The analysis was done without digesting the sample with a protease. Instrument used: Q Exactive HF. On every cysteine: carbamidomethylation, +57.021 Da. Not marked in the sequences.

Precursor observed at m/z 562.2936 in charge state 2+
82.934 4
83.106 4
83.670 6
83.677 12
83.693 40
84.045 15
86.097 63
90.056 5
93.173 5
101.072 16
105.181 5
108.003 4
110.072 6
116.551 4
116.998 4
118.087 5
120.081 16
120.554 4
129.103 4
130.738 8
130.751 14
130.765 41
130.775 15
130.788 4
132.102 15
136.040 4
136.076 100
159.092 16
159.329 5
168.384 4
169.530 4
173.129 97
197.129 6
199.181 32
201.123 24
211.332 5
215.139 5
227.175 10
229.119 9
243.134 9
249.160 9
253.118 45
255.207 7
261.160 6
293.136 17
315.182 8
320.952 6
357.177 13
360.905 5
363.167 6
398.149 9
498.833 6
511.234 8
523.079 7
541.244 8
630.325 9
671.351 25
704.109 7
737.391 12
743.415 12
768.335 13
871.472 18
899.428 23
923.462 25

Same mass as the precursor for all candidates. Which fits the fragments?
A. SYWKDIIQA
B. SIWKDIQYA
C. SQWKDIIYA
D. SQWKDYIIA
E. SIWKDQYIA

Option B, SIWKDIQYA.

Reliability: 0.99
Peak annotations: 84.045 (immonium Q-17); 86.097 (immonium L/I); 90.056 (y(1)); 101.072 (immonium Q); 136.076 (immonium Y); 159.092 (immonium W); 173.129 (a(2)); 201.123 (b(2)); 229.119 (int. DI); 253.118 (y(2)); 315.182 (int. WK); 357.177 (int. DIQ); 363.167 (y(3)-18); 630.325 (b(5)); 737.391 (y(6)); 743.415 (b(6)); 871.472 (b(7)); 923.462 (y(7))